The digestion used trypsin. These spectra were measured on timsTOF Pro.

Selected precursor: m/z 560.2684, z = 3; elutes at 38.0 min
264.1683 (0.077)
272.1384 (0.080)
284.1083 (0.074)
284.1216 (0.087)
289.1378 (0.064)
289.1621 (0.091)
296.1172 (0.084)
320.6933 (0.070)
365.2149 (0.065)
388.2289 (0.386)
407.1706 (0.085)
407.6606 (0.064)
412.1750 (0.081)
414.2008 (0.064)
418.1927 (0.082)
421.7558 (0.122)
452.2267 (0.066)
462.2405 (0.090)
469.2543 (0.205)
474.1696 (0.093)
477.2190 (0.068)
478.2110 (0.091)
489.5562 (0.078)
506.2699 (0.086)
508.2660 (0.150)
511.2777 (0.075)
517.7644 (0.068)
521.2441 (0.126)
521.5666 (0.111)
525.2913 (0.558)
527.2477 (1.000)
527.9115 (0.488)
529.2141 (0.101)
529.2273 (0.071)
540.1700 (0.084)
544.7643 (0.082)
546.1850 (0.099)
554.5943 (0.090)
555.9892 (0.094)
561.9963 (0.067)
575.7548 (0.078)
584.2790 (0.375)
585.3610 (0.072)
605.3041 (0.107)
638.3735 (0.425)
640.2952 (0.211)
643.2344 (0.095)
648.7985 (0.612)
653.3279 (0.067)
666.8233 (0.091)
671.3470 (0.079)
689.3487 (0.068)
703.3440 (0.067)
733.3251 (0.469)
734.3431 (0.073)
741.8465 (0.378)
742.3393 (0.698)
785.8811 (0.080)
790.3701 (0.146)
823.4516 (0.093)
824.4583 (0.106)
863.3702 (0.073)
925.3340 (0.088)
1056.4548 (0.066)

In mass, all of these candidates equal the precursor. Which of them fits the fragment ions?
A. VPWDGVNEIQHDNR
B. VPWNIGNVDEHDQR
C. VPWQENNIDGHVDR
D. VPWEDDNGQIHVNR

D; VPWEDDNGQIHVNR. Matched b and y ions by option: 4 for A, 3 for B, 3 for C and 10 for D.

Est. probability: 99%
Assigned peaks: y13^3 (527.2477); y11^2 (648.7985); y4 (525.2913); y12-NH3^2 (733.3251); y5 (638.3735); y3 (388.2289); y12^2 (741.8465); y10^2 (584.2790); y11-NH3^2 (640.2952); y8^2 (469.2543); y4-NH3 (508.2660); y13^2 (790.3701); int(WEDD) (546.1850); int(PWEDD) (643.2344); y7 (823.4516); y2 (289.1621); parent-NH3^3 (554.5943); y2-NH3 (272.1384); y10-NH3^2 (575.7548); y9-H2O^2 (517.7644)